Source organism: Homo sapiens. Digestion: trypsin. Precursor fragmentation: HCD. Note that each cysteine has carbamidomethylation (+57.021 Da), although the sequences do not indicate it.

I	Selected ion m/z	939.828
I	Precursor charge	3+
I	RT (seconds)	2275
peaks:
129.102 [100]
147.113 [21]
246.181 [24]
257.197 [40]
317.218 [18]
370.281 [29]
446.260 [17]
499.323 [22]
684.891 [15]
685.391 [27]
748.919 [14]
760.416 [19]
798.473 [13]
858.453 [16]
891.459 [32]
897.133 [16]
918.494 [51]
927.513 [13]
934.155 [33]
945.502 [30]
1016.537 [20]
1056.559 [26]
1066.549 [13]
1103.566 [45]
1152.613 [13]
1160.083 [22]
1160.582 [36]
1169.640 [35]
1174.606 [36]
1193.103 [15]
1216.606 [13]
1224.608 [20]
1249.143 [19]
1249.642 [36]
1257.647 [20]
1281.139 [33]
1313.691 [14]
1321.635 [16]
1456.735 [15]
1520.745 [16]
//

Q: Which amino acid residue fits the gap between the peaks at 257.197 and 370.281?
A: Observed 113.084, residue mass 113.084, matched to leucine or isoleucine (L/I).

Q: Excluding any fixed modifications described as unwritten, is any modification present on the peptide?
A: Yes. Modification entry: oxidation on M14.

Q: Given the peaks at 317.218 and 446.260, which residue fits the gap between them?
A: The gap amounts to 129.042; the matching residue is glutamate (E) at residue mass 129.043.

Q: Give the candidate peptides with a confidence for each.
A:
1) KKLEGELEELKAQM[Oxidation]ASAGQGKEEAVK | 0.99

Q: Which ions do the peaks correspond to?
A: y1 = 147.113, y2 = 246.181, y3 = 317.218, y4 = 446.260, y7 = 760.416, y9 = 945.502, y10 = 1016.537, y11 = 1103.566, y12 = 1174.606, y13 = 1321.635, y15 = 1520.745, y22^2 = 1160.083, y23^2 = 1224.608, y24^2 = 1281.139, y25^3 = 897.133, b2 = 257.197, b2^2 = 129.102, b3 = 370.281, b4 = 499.323, b6 = 685.391, b7 = 798.473, b8 = 927.513, b9 = 1056.559, b10 = 1169.640, b12^2 = 684.891, b13^2 = 748.919, y13-CH4SO = 1257.647, y15-CH4SO = 1456.735, y24-CH4SO^2 = 1249.143, b10-NH3 = 1152.613, prec-CH4SO^3 = 918.494, prec-NH3^3 = 934.155, y22^2 iso1 = 1160.582, y24-CH4SO^2 iso1 = 1249.642